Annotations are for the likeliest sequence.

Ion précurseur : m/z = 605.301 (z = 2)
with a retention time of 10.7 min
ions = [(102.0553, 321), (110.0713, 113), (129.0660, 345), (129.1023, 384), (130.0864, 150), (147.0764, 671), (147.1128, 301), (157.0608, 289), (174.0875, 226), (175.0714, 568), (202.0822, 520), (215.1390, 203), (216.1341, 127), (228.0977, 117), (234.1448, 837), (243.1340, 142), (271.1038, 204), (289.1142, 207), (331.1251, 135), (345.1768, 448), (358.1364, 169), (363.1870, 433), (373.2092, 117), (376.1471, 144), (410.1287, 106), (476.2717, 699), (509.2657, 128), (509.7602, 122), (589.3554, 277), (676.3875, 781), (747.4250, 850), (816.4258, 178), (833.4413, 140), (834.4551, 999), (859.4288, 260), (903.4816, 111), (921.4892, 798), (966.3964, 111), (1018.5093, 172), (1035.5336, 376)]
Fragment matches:
102.06: imm. E
129.10: y1-18
130.09: y1-17
147.08: a2
147.11: y1
157.06: b2-18
174.09: internal-SN-28
175.07: b2
202.08: internal-SN
215.14: internal-LE-28
216.13: y2-18
234.14: y2
243.13: internal-LE
271.10: b3-18
289.11: b3
345.18: y3-18
358.14: b4-18
363.19: y3
376.15: b4
476.27: y4
509.27: y10-18^2+
509.76: y10-17^2+
589.36: y5
676.39: y6
747.43: y7
834.46: y8
903.48: y9-18
921.49: y9
1018.51: y10-17
1035.53: y10
Putative peptide: SSNSSASILESK (very strong, 99%)
Chemical formula: C48H84N14O22; Calculated monoisotopic mass: 1208.5885 Da; Explained intensity: 88%; Organism: Homo sapiens; Observed mass: 1208.587 Da; Order taken from the database: none

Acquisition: The sample was obtained from Homo sapiens. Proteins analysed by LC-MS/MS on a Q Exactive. Sample details: method: Q Exactive, LC-MS/MS. Ions fragmented via HCD.